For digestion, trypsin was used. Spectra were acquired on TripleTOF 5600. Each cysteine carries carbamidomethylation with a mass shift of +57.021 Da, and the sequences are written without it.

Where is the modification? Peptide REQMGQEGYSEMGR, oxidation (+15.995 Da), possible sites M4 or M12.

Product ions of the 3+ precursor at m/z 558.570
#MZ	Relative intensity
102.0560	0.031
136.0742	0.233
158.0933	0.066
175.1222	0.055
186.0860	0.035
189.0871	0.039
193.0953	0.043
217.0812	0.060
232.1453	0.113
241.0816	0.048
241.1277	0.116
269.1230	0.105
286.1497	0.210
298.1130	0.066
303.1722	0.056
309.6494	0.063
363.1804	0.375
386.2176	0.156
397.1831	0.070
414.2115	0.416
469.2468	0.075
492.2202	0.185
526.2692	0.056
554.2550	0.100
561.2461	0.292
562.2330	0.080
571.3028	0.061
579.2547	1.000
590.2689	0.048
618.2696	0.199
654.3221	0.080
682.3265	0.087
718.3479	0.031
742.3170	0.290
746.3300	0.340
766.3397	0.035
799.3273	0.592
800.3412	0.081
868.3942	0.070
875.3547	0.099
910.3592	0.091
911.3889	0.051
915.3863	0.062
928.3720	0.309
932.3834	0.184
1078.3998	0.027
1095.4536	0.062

Modification at M4 explains y3 at 363.1804, y5 at 579.2547 and y7 at 799.3273; modification at M12 does not. With the modification at M4, the peptide reads REQM[Oxidation]GQEGYSEMGR.

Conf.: confident
Assignments: 102.0560 -> immonium E | 136.0742 -> immonium Y | 158.0933 -> y1-NH3 | 175.1222 -> y1 | 186.0860 -> internal-GQ | 189.0871 -> internal-SE-CO | 217.0812 -> internal-SE | 269.1230 -> b2-NH3 | 286.1497 -> b2 | 363.1804 -> y3 | 386.2176 -> a3 | 397.1831 -> b3-NH3 | 414.2115 -> b3 | 492.2202 -> y4 | 561.2461 -> b4 | 562.2330 -> y5-NH3 | 579.2547 -> y5 | 590.2689 -> a5 | 618.2696 -> b5 | 682.3265 -> b6-CH4SO | 742.3170 -> y6 | 746.3300 -> b6 | 799.3273 -> y7 | 868.3942 -> b8-CH4SO | 875.3547 -> b7 | 910.3592 -> y8-H2O | 928.3720 -> y8 | 932.3834 -> b8 | 1095.4536 -> b9